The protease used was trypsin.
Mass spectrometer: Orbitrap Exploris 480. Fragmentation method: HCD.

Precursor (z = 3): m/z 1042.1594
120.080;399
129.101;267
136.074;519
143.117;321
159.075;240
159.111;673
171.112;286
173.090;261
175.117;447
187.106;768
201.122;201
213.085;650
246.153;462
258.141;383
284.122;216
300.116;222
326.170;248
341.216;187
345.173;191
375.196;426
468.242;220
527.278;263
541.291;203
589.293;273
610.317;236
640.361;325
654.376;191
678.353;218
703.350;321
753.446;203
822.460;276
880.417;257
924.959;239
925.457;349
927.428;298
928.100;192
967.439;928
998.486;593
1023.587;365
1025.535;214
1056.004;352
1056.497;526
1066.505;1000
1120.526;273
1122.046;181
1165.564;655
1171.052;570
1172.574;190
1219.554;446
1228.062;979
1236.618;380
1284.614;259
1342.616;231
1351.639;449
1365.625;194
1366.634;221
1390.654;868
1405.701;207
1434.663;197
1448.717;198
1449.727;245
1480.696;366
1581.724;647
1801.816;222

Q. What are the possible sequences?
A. SVASPDINTEDFSAAVDYLATRPDVDAER, 0.99

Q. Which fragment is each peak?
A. 120.080 imm F | 136.074 imm Y | 159.075 int AS | 159.111 a2 | 173.090 int AT | 175.117 y1 | 187.106 b2 | 213.085 int PD | 258.141 b3 | 300.116 int SPD | 326.170 int PDI | 345.173 b4 | 375.196 y3 | 589.293 y5 | 703.350 y12(2+) | 924.959 y17(2+) | 925.457 y17(2+)+i | 998.486 y18(2+) | 1056.004 y19(2+) | 1056.497 y19(2+)+i | 1120.526 y20(2+) | 1171.052 y21(2+) | 1219.554 y22-NH3(2+) | 1228.062 y22(2+) | 1284.614 y23(2+) | 1366.634 b26-H2O(2+) | 1390.654 y25(2+) | 1405.701 y12 | 1434.663 b14
Looks chimeric with: GILGYTEDAVVSSDFLGDAR, 2+, precursor 1043.01. Ions: 171.112 b2 | 246.153 y2 | 341.216 b4 | 678.353 y6 | 880.417 y8 | 967.439 y9 | 1066.505 y10 | 1236.618 y12 | 1351.639 y13 | 1581.724 y15 | 1801.816 y17